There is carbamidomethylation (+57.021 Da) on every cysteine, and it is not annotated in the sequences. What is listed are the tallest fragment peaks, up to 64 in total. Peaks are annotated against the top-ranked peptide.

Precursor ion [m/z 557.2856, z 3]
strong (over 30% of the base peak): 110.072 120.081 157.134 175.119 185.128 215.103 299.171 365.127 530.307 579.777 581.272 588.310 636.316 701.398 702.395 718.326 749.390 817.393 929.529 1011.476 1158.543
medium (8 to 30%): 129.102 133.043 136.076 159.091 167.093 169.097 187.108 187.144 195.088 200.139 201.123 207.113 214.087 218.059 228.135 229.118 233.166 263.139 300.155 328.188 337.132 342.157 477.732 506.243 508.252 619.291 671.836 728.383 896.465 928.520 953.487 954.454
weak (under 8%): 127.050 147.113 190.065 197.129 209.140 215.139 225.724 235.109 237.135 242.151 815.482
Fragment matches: imm. H 110.072 | imm. F 120.081 | imm. Y 136.076 | LA-CO internal 157.134 | GH-CO internal 167.093 | y1 175.119 | LA internal 185.128 | a2 187.108 | GH internal 195.088 | DL-CO internal 201.123 | HV-CO internal 209.140 | b2 215.103 | DL internal 229.118 | HV internal 237.135 | DLA internal 300.155 | b3 328.188 | FGH internal 342.157 | y7^2+ 477.732 | y8^2+ 506.243 | y9^2+ 579.777 | y4 581.272 | y10^2+ 636.316 | y11^2+ 671.836 | y5 718.326 | y12^2+ 728.383 | y6 817.393 | y7 954.454 | y8 1011.476 | y9 1158.543
Top hit: VDLALFGHVHNYER
Certainty: 0.99
Error: -1.4 ppm
Intensity explained: 57%
Species: Solanum lycopersicum

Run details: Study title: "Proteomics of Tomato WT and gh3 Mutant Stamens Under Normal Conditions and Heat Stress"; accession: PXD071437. The sample comes from Solanum lycopersicum. Sample details: strain: Micro-Tom; material: stamens from 10 mm floral buds. Enzymatic digestion was performed using trypsin. The instrument was Q Exactive.